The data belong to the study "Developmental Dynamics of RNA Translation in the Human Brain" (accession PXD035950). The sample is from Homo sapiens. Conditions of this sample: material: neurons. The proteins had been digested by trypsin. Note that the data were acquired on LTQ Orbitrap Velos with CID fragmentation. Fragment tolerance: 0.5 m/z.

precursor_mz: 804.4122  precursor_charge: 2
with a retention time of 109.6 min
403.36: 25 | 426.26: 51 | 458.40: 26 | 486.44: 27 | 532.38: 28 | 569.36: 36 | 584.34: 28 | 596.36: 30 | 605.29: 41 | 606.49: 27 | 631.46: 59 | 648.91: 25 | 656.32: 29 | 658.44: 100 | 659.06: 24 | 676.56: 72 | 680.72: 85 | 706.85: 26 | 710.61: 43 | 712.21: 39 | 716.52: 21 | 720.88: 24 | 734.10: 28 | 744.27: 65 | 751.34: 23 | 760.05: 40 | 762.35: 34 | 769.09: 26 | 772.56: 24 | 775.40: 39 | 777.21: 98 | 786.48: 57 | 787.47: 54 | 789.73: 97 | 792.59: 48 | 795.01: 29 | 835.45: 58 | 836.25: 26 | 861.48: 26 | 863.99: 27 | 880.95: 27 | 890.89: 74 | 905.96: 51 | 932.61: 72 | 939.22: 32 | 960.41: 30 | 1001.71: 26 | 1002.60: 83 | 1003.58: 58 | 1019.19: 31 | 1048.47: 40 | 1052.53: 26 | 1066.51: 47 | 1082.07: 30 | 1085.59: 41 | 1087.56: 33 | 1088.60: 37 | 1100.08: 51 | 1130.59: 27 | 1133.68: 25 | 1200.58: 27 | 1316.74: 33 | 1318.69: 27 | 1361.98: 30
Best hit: unassigned
Neutral mass: 1606.810 Da